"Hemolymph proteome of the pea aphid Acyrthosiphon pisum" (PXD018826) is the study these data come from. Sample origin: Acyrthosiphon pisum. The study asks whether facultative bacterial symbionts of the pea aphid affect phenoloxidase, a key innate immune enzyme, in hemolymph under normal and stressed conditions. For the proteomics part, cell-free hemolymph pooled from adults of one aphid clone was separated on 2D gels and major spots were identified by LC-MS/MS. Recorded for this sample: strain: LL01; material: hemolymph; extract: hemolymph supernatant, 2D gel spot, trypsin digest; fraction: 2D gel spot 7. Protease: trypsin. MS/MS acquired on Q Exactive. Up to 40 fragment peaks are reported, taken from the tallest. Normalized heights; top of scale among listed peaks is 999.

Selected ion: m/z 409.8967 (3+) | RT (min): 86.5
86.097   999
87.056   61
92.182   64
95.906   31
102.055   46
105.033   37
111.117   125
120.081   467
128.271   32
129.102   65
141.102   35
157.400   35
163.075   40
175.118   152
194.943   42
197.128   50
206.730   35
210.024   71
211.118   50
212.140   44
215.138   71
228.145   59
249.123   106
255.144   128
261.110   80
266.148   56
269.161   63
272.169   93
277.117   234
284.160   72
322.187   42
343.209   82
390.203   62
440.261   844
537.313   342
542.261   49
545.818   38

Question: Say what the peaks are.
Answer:
175.118: y1+
272.169: y2+
343.209: y3+
440.261: y4+
537.313: y5+
269.161: y5++
277.117: b2+
390.203: b3+
255.144: y2-NH3+
249.123: a2+
197.128: internal LT-H2O
215.138: internal LT
266.148: internal PPA
86.097: Imm-L/I
102.055: Imm-E
120.081: Imm-F

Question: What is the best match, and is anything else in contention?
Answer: FELTSIPPAPR
Confidence in the match: 99%